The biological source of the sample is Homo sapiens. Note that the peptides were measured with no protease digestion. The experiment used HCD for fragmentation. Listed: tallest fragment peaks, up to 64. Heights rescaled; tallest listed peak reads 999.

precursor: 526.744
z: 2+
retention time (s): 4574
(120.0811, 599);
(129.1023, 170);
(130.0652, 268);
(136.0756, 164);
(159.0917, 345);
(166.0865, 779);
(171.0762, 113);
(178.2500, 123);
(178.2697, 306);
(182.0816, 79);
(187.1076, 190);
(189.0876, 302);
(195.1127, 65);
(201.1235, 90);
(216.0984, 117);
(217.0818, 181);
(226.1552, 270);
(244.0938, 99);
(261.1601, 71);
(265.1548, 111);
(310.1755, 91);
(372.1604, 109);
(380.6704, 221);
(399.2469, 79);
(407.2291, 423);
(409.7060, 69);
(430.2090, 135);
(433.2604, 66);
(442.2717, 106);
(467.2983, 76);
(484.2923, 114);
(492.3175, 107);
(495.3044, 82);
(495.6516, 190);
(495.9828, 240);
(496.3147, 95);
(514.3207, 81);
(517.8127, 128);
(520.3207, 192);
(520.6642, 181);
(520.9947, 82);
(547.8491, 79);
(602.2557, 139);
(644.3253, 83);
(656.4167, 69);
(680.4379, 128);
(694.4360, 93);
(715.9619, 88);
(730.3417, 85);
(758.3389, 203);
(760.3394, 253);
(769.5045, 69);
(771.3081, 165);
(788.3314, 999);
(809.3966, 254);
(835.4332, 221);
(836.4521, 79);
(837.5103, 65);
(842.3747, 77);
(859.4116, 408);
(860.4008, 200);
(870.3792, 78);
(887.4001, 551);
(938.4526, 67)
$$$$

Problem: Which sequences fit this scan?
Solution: NEDRSWVF - very high

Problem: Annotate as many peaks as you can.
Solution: y1 at 166.09, y2 at 265.15, y6 at 809.40, y7 at 938.45, b2 at 244.09, b5 at 602.26, b6 at 788.33, b7 at 887.40, b6-NH3 at 771.31, b7-NH3 at 870.38, a2 at 216.10, a6 at 760.34, a7 at 859.41, imm. F at 120.08, imm. W at 159.09

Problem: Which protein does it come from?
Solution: Glutamine amidotransferase-like class 1 domain-containing protein 1 (GATD1, Q8NB37), residues 136 to 143.

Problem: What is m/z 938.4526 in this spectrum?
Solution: m/z 938.4526 is due to y7, that is, the last 7 residues (EDRSWVF), charge 1+.

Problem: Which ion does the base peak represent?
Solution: It is b6 at m/z 788.3314: the first 6 residues (NEDRSW), charge 1+.

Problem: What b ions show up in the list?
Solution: b2, b5, b6 and b7.